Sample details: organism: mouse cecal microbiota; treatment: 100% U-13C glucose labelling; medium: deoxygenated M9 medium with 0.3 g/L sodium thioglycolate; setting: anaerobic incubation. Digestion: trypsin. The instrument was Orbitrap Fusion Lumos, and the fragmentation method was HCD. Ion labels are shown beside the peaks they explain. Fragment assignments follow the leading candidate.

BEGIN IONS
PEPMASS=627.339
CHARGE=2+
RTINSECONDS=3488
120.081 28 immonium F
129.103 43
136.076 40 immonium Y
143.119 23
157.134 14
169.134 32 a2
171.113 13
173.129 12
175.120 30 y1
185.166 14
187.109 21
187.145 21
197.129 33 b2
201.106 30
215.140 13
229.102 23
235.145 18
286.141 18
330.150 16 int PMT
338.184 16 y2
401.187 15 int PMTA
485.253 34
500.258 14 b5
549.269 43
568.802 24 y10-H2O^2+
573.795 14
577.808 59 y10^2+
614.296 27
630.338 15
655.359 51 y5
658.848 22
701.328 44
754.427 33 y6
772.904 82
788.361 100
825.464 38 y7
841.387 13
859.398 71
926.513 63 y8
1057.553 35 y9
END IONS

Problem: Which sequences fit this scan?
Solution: VPMTAVGFLYR (prob. 99%)
Apparently also in the isolation window: KAGYEPGKDVTIGLDVASSEFYR, 4+, precursor 626.32. Ions: y3 485.253, b5 549.269, y4 614.296, y5 701.328, y6 788.361, y7 859.398